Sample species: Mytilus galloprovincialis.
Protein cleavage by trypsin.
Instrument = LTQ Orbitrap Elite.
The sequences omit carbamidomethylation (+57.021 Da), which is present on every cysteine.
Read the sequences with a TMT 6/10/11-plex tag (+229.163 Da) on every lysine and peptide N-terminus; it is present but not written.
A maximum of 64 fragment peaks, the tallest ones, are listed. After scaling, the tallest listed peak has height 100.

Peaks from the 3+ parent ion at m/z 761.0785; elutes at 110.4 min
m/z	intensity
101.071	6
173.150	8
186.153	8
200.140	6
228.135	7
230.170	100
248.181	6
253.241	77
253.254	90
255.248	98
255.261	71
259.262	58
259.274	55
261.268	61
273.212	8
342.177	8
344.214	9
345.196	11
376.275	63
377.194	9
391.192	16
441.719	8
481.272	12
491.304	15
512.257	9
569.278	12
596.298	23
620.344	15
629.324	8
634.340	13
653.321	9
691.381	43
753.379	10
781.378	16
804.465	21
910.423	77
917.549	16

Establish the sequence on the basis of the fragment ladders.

The precursor's neutral mass is 2280.214 Da, given m/z 761.0785 and charge 3+.

The y-ion series, read from the C-terminus, with a start of 19.018 (water plus a proton):
y1 376.275: +357.257 = K(+229.16)
y2 491.304: +115.029 = D
y3 620.344: +129.040 = E
y4 691.381: +71.037 = A
y5 804.465: +113.084 = L/I
y6 917.549: +113.084 = L/I
How far from the last y ion to MH+? 1363.67 = a stretch that the mass alone does not identify

b series (read from the N-terminus; start 1.007, a proton):
b1 344.214: +343.207 = N with the terminal +229.16
b2 481.272: +137.058 = H
b3 596.298: +115.026 = D
b4 653.321: +57.023 = G
b5 781.378: +128.057 = Q
b6 910.423: +129.045 = E

From b 910.423, y 917.549 and the neutral mass: 454.26 = a stretch that the mass alone does not identify

That gives NHDGQE<gap 454.26>LLAEDK; these steps do not settle the rest. Leu and Ile weigh the same, so both are written L.

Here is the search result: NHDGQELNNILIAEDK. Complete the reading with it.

Gap 454.26 -> LNNI (454.254)
Total: 2280.212 Da calculated, 2280.214 Da from the precursor.

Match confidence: high
What each peak is:
cleaved tag 230.170
b6 910.423
y1 376.275
y4 691.381
b3 596.298
y5 804.465
b5²⁺ 391.192
b5 781.378
y6 917.549
y3 620.344
y2 491.304
b8²⁺ 569.278
b2 481.272
a5 753.379
b1 344.214
b4 653.321
b7²⁺ 512.257
int. LNN 342.177
imm Q 101.071